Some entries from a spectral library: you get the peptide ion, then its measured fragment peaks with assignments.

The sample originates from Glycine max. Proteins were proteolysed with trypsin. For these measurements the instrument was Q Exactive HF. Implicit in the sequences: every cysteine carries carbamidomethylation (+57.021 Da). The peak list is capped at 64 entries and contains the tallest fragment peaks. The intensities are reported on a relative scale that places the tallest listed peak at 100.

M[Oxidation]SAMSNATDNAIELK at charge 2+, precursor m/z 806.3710
(129.102,10) <y1-H2O>;
(143.081,10);
(147.113,11) <y1>;
(159.076,9);
(171.076,10) <b2-CH4SO>;
(175.118,6);
(184.071,8);
(201.087,6);
(207.080,19) <a2>;
(212.103,16);
(217.064,11) <b2-H2O>;
(224.103,10);
(230.113,12);
(235.074,100) <b2>;
(242.113,16) <b3-CH4SO>;
(255.144,11);
(260.197,16) <y2>;
(272.172,9);
(278.118,9) <a3>;
(283.139,14);
(288.099,8) <b3-H2O>;
(301.151,6);
(306.112,67) <b3>;
(327.130,7);
(339.166,7);
(357.178,7);
(359.156,7);
(359.203,8);
(371.229,15) <y3-H2O>;
(389.238,15) <y3>;
(398.168,6);
(426.198,8);
(430.195,6);
(460.251,51);
(469.207,8);
(487.216,8);
(497.235,16);
(502.322,11) <y4>;
(515.247,10);
(541.270,7);
(558.284,7);
(568.274,13);
(573.365,8) <y5>;
(586.285,12);
(639.310,9);
(655.304,7);
(657.323,9);
(672.330,52);
(687.406,14) <y6>;
(743.367,78);
(770.403,7);
(802.435,8) <y7>;
(842.435,62);
(903.479,21) <y8>;
(955.520,46);
(974.512,12) <y9>;
(1026.557,98);
(1088.557,13) <y10>;
(1125.634,15);
(1175.589,32) <y11>;
(1182.645,35);
(1306.623,13) <y12>;
(1311.681,12);
(1377.675,7) <y13>
Certainty: firm, 99%

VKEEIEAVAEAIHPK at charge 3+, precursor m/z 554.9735
(120.081,72);
(127.086,11);
(129.102,58) <y1-H2O>;
(136.076,36);
(143.118,16);
(147.113,20) <y1>;
(155.081,16);
(171.112,12);
(173.092,15);
(173.129,31);
(175.119,39);
(187.144,27);
(197.128,15);
(201.086,16);
(201.123,22);
(207.112,14);
(212.103,29);
(215.139,12);
(217.136,15);
(223.107,23);
(226.155,10) <y2-H2O>;
(228.134,10);
(233.165,17);
(244.165,57) <y2>;
(249.098,12);
(267.109,19);
(308.124,21);
(322.188,13);
(324.130,21);
(353.217,24);
(375.237,36);
(381.223,23) <y3>;
(391.206,12) <b7-H2O++>;
(451.229,12);
(490.258,14);
(520.276,33);
(522.267,20);
(524.264,13);
(533.245,22);
(551.259,29);
(565.344,26) <y5>;
(587.314,100);
(600.388,22);
(655.415,10);
(670.320,16);
(680.313,26);
(683.341,12);
(686.426,15);
(687.424,35);
(694.383,22) <y6>;
(698.326,59);
(701.355,29);
(712.322,13);
(728.380,14) <b6>;
(765.422,62) <y7>;
(797.378,20);
(798.407,33);
(799.416,37) <b7>;
(855.430,88);
(857.532,10);
(862.460,12);
(864.476,11);
(868.437,11);
(910.452,12)
Certainty: firm, 99%